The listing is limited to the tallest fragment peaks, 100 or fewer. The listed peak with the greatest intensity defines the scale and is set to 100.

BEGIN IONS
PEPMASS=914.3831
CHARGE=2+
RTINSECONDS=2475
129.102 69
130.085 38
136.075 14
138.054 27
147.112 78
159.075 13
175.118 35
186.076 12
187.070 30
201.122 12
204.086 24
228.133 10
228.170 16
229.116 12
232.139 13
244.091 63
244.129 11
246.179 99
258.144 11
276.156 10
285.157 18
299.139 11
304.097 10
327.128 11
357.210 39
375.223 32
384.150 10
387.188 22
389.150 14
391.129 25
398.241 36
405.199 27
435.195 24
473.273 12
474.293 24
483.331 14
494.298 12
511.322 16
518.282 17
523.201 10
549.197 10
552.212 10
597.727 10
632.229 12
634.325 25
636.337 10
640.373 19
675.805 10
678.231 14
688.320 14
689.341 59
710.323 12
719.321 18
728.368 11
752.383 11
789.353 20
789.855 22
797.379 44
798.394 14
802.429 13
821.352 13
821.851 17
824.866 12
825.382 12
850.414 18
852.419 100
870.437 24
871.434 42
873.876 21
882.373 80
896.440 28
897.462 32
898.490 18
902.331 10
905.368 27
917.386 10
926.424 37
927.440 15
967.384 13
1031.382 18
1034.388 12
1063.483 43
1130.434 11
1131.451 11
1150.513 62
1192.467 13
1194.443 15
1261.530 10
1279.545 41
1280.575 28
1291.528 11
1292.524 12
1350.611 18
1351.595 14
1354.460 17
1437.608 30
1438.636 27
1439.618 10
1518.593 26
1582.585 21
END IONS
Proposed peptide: DAGM(+15.99)SAQ(+0.98)SHEYC(+57.02)VEVK
Est. probability: 99%
Lower-ranked matches: none found
PTMs: oxidation on M4, deamidation on Q7 and carbamidomethylation on C12; Share of listed intensity explained: 49%; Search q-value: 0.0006; Order not shown by the fragments: D1-A2
Annotation: 246.179: y2+, 147.112: y1+, 129.102: y1-H2O+, 244.091: b3+, 1150.513: y9+, 797.379: y6+, 1063.483: y8+, 1279.545: y10+, 357.210: y3-H2O+, 130.085: y1-NH3+, 926.424: y7+, 375.223: y3+, 1437.608: y12+, 187.070: b2+, 905.368: precursor-H2O++, 391.129: b4+, 634.325: y5+, 474.293: y4+, 1582.585: b14+, 1031.382: b10+, 1350.611: y11+, 719.321: y12++, 1354.460: b12+, 821.851: y14++ M+1, 228.170: y2-H2O+, 1194.443: b11+, 678.231: b7+, 389.150: int. C(+57.02)VE, 136.075: Imm-Y, 821.352: y14++, 159.075: a2+, 710.323: y12-H2O++, 229.116: int. VE, 201.122: int. VE-CO, 327.128: b4-CH4SO+, 1130.434: b11-CH4SO+, 675.805: y11++, 552.212: int. EYC(+57.02)V, 902.331: b9+, 549.197: b6+, 597.727: b11++, 1261.530: y10-H2O+

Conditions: Digestion enzyme: trypsin. Spectra from Q Exactive Plus, fragmentation method HCD.